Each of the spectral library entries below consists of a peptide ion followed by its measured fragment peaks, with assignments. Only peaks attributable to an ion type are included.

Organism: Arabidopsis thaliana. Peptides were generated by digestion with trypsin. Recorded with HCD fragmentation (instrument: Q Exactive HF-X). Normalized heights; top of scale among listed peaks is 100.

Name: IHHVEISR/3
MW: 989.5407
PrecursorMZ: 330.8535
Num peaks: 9
102.055 6 imm. E
110.071 100 imm. H
158.092 6 y1-NH3
175.119 18 y1
262.151 6 y2
370.704 9 y6^2+
375.234 6 y3
504.275 7 y4
603.343 9 y5
Reliability: confident

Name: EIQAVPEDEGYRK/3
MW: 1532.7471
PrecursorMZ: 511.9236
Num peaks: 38
101.072 32 imm. Q
102.056 12 a1
129.103 10 y1-H2O
136.076 10 imm. Y
143.118 17 int AV-CO
147.113 4 y1
169.133 3 int VP-CO
171.112 5 int AV
172.108 10 int QA-CO
197.129 54 int VP
199.108 23 int PE-CO
200.103 18 int QA
215.139 58 a2
225.124 17 b2-H2O
227.103 20 int PE
242.151 5 int IQ
243.132 4 b2
262.153 3 y4^2+
299.172 15 int QAV
313.188 4 int IQA
317.669 4 y5-H2O^2+
342.131 14 int PED
353.183 38 b3-H2O
371.192 4 b3
424.224 8 b4-H2O
439.702 4 y7-H2O^2+
471.175 3 int PEDE
488.231 5 y8-H2O^2+
497.237 100 y8^2+
523.300 15 y4
546.768 5 y9^2+
637.314 3 y11-H2O^2+
637.814 5 y11-NH3^2+
652.343 21 y5
767.370 33 y6
878.408 4 y7-H2O
896.415 23 y7
993.466 44 y8
Reliability: confident